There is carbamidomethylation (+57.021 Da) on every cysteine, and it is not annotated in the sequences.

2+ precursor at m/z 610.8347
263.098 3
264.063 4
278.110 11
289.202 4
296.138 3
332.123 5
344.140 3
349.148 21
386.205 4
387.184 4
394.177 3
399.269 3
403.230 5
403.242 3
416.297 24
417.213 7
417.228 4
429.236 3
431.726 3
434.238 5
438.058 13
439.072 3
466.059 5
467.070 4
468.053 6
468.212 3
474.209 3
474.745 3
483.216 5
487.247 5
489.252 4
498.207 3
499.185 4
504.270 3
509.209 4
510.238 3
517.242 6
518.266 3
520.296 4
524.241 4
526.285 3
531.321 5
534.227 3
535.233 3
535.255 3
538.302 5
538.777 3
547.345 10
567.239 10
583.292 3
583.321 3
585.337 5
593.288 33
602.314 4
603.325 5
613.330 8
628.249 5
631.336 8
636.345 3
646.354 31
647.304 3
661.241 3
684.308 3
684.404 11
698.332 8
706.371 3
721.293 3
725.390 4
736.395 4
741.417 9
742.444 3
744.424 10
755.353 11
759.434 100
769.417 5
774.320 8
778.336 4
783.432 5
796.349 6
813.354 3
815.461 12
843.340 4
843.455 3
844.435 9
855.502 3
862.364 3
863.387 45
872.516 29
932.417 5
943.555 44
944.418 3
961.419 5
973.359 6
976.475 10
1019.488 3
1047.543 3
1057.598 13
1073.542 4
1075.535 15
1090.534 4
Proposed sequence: YNAILDDLRK
Posterior probability: 99%
Formula: C54H89N15O17; Theoretical neutral mass: 1219.6561 Da; Matched intensity: 38%; Bonds covered: 7 of 9
Peak annotations:
mz,ion
278.110,b2+
332.123,b3-NH3+
349.148,b3+
399.269,y3-NH3+
416.297,y3+
520.296,y9-H2O++
531.321,y4+
602.314,prec-NH3++
646.354,y5+
741.417,y6-H2O+
759.434,y6+
872.516,y7+
943.555,y8+
1057.598,y9+
Likely also present: FDICHTSVLK, charge 2, m/z 610.31; its peaks: y5+ 547.345, y6+ 684.404, b6+ 774.320, y7+ 844.435

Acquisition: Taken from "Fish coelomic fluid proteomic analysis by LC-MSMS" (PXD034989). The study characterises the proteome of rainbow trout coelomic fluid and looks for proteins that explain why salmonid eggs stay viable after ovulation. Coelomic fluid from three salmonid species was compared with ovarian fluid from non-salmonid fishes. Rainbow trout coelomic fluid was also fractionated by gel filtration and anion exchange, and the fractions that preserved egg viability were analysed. Protease: trypsin. Mass spectrometer used: timsTOF Pro.